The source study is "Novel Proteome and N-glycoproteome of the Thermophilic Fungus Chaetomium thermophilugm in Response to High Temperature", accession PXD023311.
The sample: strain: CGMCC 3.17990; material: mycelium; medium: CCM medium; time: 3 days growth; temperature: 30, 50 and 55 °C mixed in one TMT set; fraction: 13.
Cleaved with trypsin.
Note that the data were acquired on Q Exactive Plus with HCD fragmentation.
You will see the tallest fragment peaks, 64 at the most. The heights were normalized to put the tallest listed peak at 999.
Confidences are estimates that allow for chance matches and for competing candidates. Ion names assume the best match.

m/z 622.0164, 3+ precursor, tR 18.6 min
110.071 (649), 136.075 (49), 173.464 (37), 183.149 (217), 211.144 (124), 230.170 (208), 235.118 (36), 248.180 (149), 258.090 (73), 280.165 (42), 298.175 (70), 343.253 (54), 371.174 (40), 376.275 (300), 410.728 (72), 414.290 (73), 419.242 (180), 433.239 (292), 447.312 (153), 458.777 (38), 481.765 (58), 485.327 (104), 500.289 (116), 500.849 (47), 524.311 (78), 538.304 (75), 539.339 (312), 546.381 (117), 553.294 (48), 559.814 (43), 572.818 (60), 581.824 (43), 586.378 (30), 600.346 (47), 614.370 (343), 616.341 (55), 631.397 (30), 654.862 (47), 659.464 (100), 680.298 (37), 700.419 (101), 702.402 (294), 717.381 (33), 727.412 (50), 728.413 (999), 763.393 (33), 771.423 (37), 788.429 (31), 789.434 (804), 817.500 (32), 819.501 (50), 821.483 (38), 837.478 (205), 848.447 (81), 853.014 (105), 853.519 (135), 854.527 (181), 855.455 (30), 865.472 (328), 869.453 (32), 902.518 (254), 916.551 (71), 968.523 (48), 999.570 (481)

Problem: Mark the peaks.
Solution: y1 (376.275), y2 (539.339), y3 (702.402), y4 (789.434), y5 (902.518), y6 (999.570), y6++ (500.289), b1 (343.253), b2 (414.290), b3 (485.327), b4 (614.370), b5 (728.413), b6 (865.472), b6++ (433.239), b7++ (481.765), b8++ (538.304), b9++ (581.824), y4-H2O (771.423), y7-H2O++ (559.814), b6-NH3 (848.447), b9-H2O++ (572.818), a4 (586.378), a5 (700.419), a6 (837.478), precursor-NH3+++ (616.341), internal-PL-CO (183.149), internal-PL (211.144), internal-HP (235.118), internal-PLS-H2O (280.165), internal-PLS (298.175), imm(H) (110.071), imm(Y) (136.075), tag ion (230.170)

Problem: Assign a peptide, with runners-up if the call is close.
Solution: (+229.16)-LAAENHPLSYYK(+229.16) (prob. 99%)